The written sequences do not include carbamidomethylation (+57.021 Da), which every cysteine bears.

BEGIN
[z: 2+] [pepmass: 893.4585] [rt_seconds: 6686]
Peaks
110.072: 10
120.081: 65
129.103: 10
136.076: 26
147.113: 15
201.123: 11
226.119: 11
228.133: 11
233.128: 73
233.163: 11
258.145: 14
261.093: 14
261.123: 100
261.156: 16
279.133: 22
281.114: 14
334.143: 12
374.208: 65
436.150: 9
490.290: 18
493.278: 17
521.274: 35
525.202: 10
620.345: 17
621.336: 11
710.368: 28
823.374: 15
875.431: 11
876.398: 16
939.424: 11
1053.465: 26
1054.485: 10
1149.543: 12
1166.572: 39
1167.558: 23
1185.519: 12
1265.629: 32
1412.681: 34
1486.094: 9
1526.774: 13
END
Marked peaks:
147.113,y1
490.290,y4
710.368,y6
939.424,y8
1053.465,y9
1166.572,y10
1265.629,y11
1412.681,y12
261.123,b2
374.208,b3
521.274,b4
620.345,b5
129.103,y1-H2O
258.145,y2-H2O
1149.543,y10-NH3
233.128,a2
493.278,a4
228.133,int LN
120.081,imm(F)
136.076,imm(Y)
Rank 1: PYLFVLNNDGYTIEK
Reliability: 99%
Mods: none
Formula: C84H124N18O25
Calculated monoisotopic mass: 1784.8985 Da
Error: +2.2 ppm
Intensity explained: 71%
Precursor neutral mass: 1784.902 Da

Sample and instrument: The digest was prepared with trypsin. Fragmented using HCD.